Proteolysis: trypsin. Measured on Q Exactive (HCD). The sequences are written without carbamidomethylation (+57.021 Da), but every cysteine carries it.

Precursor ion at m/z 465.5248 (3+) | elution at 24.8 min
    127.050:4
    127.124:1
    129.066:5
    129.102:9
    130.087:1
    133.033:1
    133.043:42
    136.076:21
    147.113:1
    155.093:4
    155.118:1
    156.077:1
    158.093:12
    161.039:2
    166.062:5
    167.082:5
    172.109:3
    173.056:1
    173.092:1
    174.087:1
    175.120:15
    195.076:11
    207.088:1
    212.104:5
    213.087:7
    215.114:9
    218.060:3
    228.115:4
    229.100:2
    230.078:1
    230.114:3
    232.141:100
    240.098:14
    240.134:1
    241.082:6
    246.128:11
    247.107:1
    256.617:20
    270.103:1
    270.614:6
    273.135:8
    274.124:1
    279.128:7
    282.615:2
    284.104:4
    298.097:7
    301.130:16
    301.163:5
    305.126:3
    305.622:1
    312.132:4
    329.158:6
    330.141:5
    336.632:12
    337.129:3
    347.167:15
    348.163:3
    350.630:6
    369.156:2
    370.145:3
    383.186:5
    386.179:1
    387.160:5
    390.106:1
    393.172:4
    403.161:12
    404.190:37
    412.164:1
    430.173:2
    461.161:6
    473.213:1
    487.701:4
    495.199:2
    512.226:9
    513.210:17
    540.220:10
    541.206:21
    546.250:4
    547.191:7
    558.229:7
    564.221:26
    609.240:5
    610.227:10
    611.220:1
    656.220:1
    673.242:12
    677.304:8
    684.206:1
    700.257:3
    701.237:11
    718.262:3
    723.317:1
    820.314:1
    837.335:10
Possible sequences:
  QEYHCICGN(+0.98)GR (near certain)
Molecular formula: C55H83N19O20S2
Theoretical neutral mass: 1393.5503 Da
Explained intensity: 69%
Bonds covered: 8 of 10
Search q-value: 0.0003
Order taken from the database: Q1-Y3
Marked peaks:
imm C(cam): 133.043
imm Y: 136.076
y1-NH3: 158.093
internal-GN(+0.98): 173.056
y3++: 174.087
y1: 175.120
y2-NH3: 215.114
internal-CG: 218.060
internal-GN(+0.98)G: 230.078
a2: 230.114
y2: 232.141
b2-H2O: 240.098
b2-NH3: 241.082
internal-CI-CO: 246.128
internal-HC-CO: 270.103
b4-H2O++: 270.614
internal-YH-CO: 273.135
internal-CI: 274.124
y5++: 282.615
internal-HC: 298.097
internal-YH: 301.130
y3-H2O: 329.158
y3-NH3: 330.141
y3: 347.167
b5-H2O++: 350.630
y4-H2O: 386.179
y4-NH3: 387.160
internal-CGN(+0.98)G: 390.106
b3-H2O: 403.161
y4: 404.190
internal-EYH-H2O: 412.164
internal-EYH: 430.173
internal-YHC: 461.161
y8++: 487.701
b4-H2O: 540.220
b4-NH3: 541.206
y5-NH3: 547.191
b4: 558.229
y5: 564.221
y6: 677.304
b5-H2O: 700.257
b5-NH3: 701.237
b5: 718.262
y7-NH3: 820.314
y7: 837.335